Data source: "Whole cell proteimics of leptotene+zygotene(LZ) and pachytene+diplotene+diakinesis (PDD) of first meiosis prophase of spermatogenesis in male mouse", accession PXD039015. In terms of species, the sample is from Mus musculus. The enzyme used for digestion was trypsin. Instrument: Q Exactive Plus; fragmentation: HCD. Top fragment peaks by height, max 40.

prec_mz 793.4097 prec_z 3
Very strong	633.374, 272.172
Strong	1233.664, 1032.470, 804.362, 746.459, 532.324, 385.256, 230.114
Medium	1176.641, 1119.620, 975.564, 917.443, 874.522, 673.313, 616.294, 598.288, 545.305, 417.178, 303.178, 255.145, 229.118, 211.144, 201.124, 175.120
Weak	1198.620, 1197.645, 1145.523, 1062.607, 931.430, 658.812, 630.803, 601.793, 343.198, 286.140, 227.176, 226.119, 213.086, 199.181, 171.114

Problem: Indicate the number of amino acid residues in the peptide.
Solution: Number of residues: 24.

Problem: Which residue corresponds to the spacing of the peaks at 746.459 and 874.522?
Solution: It works out to 128.063, which fits glutamine (Q) (residue mass 128.059).

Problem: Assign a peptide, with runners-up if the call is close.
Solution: TPGSSSVGMLDLGGGSTQITFLPR
Probability correct: 99%

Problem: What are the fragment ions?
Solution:
272.172,y2
633.374,y5
230.114,int. TQ
385.256,y3
1032.470,b11
1233.664,y12
746.459,y6
532.324,y4
804.362,b9
874.522,y7
175.120,y1
229.118,int. LD
975.564,y8
1176.641,y11
255.145,y2-NH3
616.294,b7
1119.620,y10
201.124,int. LD-CO
417.178,int. GMLD
673.313,b8
598.288,b7-H2O
917.443,b10
211.144,int. LP
171.114,a2
343.198,int. TQI
1062.607,y9
286.140,int. DLG

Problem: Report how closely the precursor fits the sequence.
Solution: Error in ppm: +5.3 (calculated m/z 793.4055).